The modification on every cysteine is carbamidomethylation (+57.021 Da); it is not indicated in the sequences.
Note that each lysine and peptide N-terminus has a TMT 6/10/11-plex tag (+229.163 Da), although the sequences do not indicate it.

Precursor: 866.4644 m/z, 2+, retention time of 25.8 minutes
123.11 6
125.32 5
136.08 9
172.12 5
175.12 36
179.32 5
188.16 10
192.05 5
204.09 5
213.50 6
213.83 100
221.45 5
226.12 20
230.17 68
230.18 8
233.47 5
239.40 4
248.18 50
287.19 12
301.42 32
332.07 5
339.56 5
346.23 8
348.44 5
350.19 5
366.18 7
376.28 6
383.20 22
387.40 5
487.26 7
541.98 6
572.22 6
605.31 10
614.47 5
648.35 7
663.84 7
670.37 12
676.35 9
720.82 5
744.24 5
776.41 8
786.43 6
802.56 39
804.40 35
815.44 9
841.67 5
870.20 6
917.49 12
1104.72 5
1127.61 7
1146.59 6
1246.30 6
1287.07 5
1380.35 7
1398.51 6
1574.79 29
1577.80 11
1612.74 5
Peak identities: y1 at 175.12, y4 at 487.26, y7 at 815.44, y10 at 1127.61, b1 at 287.19, b5 at 605.31, b6 at 676.35, b7 at 804.40, b8 at 917.49, b10 at 1146.59, y3-17 at 383.20, a2 at 346.23, a6 at 648.35, a7 at 776.41, intact tag at 230.17
Candidate peptides:
* GSGSSAQITQVSPQR (almost certain)
Monoisotopic mass: 1730.9114 Da | Error: +1.6 ppm | Matched intensity: 34% | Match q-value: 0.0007 | From protein: Integrin beta-3 (Itgb3, O54890) | Observed mass: 1730.914 Da | Order not shown by the fragments: S2-S5, T9-Q10, S12-Q14

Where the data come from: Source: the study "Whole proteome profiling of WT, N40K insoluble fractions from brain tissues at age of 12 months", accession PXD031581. In terms of species, the sample is from Mus musculus. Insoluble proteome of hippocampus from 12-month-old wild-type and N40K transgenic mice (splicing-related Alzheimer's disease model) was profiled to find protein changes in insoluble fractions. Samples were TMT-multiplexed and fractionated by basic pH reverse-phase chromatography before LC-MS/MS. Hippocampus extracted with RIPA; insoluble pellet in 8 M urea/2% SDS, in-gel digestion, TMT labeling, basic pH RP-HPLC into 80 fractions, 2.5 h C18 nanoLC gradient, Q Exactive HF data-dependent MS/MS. Sample conditions: run type: fraction series; material: hippocampus; time: 12 months of age; extract: RIPA-insoluble fraction (8 M urea, 2% SDS); tmt mix: wild type and N40K transgenic; fraction: 30. Enzymatic digestion was performed using trypsin. Fragmentation by HCD; spectra measured on Q Exactive HF.